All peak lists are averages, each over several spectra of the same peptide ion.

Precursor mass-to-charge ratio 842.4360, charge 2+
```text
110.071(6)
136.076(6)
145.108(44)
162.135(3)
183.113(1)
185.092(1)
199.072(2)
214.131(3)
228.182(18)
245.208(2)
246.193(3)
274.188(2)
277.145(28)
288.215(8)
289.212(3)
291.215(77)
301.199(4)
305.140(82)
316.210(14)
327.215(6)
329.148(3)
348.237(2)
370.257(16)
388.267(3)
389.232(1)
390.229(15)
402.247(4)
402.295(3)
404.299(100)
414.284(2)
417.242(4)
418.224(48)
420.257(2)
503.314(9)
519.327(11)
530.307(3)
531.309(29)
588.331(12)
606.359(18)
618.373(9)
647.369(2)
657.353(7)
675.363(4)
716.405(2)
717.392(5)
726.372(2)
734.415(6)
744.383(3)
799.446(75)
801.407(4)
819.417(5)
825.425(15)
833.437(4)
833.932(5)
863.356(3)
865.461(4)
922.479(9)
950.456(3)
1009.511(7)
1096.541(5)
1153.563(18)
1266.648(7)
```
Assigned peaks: y1 +K[iTRAQ4plex] at 291.215, y2 +I at 404.299, y3 +D at 519.327, y4 +S at 606.359, y5 +Q at 734.415, y6 +M at 865.461, y7 +G at 922.479, y8 +S at 1009.511, y9 +S at 1096.541, y10 +G at 1153.563, y11 +I at 1266.648, b1 +[iTRAQ4plex]-C[Carbamidomethyl] at 305.140, b2 +I at 418.224, b3 +I at 531.309, b4 +G at 588.331, b5 +S at 675.363, b7 +SG at 819.417, b8 +M at 950.456, y1-NH3 at 274.188, y5-H2O at 716.405, y5-NH3 at 717.392, b5-H2O at 657.353, b6-H2O at 744.383, b7-H2O at 801.407, a1 at 277.145, a2 at 390.229, a3 at 503.314, a5 at 647.369, p-H2O 2+ at 833.437, whole tag at 145.108, p-H2O 2+ isotope at 833.932
Interpretation: [iTRAQ4plex]-C[Carbamidomethyl]IIGSSGMQSDIK[iTRAQ4plex], probability 99%
Mods: an iTRAQ 4-plex tag on the N-terminus, carbamidomethylation on C1 and an iTRAQ 4-plex tag on K13 | Molecular formula: C64[13C]6H122N18[15N]2O23S2

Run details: The sample derives from Plasmodium falciparum. The experiment used HCD for fragmentation.